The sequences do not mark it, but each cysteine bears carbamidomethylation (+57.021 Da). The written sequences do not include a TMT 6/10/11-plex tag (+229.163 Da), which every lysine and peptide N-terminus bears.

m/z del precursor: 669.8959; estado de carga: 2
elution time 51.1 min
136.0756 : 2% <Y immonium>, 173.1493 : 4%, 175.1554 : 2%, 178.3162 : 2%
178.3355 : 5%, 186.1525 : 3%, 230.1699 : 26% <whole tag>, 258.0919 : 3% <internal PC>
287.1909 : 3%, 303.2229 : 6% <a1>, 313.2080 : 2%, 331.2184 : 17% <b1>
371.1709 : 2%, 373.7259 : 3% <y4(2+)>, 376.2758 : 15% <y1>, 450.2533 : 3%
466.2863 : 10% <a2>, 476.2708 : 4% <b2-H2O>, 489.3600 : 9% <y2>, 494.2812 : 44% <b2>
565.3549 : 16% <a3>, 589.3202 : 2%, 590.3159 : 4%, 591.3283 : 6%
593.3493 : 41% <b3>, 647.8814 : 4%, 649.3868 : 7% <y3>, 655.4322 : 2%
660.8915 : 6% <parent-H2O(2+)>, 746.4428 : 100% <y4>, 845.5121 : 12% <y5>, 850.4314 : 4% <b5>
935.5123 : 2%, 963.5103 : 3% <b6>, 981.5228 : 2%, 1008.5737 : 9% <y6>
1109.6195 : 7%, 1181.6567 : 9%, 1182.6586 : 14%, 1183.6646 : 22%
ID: TYVPCLK
P(correct): 0.99
PTMs: only the fixed ones; Precursor mass error: -0.8 ppm; Intensity explained: 77%; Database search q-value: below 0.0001; From protein: Large ribosomal subunit protein uL24m (MRPL24, Q96A35); Residues: 186-192; Protein's organism: Homo sapiens; Order taken from the database: none

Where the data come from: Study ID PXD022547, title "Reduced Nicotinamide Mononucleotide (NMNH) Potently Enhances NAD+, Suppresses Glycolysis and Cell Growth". Taxon: Homo sapiens. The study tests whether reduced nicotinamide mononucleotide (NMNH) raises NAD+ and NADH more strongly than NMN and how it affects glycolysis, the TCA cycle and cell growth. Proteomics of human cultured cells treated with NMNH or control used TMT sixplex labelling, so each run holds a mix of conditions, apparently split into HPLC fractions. The sample: material: cultured cells. The proteins were cleaved with trypsin. Precursors were fragmented using HCD; instrument: Orbitrap Fusion Lumos.